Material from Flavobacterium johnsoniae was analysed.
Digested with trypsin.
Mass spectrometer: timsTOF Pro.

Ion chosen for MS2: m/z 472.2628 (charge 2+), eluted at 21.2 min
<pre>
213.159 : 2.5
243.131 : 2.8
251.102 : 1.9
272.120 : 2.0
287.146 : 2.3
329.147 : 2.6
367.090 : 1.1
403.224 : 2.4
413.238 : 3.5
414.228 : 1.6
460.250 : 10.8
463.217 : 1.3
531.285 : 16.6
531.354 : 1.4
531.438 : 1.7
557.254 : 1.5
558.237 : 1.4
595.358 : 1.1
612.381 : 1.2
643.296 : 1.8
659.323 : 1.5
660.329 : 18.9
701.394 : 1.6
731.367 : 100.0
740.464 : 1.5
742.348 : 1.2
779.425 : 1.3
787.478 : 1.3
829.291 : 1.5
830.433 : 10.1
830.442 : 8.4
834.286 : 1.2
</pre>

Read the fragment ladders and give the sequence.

The precursor m/z of 472.2628 at charge 2+ translates to a neutral mass of 942.511 Da.

y ions in order from the C-terminus, measured from water plus a proton (19.018):
y 403.224: +384.206 = a gap of unknown composition
y 460.250: +57.026 = G
y 531.285: +71.035 = A
y 660.329: +129.044 = E
y 731.367: +71.038 = A
y 830.433: +99.066 = V
Subtracting the last y ion from MH+: 113.09 = L/I

b series, N-terminal end first, starting from the mass of a proton (1.007):
b2 213.159: +212.152 = maybe L/I + V; order not shown
b4 413.238: +200.079 = maybe A + E; order not shown

Reading, N- to C-terminus: LVAEAG(384.206 Da) (unresolved stretches are given as masses). Any L could be I.

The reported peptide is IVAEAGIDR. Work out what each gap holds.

The gap of 384.206 is IDR, calculated 384.212.
The peptide's calculated mass is 942.513 Da.

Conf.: 0.99
Explained peaks: y3 +IDR at 403.224; y4 +G at 460.250; y5 +A at 531.285; y6 +E at 660.329; y7 +A at 731.367; y8 +V at 830.433; b2 +IV at 213.159; b4 +AE at 413.238; y6-NH3 at 643.296